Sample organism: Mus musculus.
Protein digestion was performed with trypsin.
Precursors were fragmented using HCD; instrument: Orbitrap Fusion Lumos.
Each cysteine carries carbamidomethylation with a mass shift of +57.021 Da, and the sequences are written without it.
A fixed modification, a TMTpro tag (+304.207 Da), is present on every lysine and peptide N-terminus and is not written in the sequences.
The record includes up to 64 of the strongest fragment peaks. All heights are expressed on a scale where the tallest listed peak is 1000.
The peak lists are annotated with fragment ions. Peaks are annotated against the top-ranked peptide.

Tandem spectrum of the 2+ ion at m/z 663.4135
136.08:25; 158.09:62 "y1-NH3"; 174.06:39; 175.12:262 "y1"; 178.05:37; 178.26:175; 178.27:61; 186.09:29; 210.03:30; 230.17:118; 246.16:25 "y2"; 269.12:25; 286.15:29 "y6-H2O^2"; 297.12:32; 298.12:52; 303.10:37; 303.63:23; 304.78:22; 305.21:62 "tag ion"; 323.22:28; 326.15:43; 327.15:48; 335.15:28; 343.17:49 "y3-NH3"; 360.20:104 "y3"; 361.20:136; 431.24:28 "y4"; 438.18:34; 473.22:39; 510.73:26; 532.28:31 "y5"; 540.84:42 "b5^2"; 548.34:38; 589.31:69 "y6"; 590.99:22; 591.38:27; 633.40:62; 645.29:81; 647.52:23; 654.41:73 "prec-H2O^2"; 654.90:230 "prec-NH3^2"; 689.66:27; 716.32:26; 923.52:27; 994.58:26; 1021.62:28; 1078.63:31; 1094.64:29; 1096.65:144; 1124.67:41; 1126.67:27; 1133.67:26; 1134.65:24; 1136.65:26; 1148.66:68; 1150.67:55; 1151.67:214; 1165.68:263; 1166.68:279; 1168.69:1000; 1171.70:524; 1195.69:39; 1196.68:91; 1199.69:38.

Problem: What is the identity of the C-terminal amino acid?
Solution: Arginine, written R.

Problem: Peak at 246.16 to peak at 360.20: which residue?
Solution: With a residue mass of 114.04, asparagine (N) matches the gap of 114.04.

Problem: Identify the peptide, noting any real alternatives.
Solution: {"KGTANAR": "99%"}

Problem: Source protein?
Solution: Large ribosomal subunit protein eL19 (Rpl19, P84099), residues 82 to 88.

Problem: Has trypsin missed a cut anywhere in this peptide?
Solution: Total missed: 1 (after K1).

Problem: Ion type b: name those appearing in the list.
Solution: b5.